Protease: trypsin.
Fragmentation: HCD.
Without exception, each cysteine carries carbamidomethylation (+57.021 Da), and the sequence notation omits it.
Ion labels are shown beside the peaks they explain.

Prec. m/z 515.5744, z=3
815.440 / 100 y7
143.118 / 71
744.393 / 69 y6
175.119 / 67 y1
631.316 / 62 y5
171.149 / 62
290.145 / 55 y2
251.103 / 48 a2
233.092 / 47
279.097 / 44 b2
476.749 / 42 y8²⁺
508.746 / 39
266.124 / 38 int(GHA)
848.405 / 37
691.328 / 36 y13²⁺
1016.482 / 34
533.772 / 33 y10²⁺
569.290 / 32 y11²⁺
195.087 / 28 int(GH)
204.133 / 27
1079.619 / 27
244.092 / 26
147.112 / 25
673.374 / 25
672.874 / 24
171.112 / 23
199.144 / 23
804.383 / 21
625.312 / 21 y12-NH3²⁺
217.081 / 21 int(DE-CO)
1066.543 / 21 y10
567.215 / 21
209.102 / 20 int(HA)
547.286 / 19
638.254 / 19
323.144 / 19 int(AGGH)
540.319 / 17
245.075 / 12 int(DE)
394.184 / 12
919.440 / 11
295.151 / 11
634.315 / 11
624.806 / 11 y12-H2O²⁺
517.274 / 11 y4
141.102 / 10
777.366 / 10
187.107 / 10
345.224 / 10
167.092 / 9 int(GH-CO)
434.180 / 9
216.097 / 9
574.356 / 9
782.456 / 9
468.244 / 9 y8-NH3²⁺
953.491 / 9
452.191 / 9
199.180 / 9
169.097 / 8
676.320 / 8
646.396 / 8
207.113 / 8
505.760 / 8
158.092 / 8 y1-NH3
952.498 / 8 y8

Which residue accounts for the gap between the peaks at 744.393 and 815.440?
The match is alanine (A): gap 71.047, residue mass 71.037.

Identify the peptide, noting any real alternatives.
YDEAGGHAINNIDR (99%)

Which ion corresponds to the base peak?
The signal at m/z 815.440 corresponds to y7, namely the last 7 residues (AINNIDR), charge 1+.

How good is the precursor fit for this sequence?
The mass error is -0.1 ppm, as the calculated m/z is 515.5745.

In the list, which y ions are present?
y1, y2, y4, y5, y6, y7, y8, y10, y11 and y13.

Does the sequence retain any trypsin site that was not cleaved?
None present.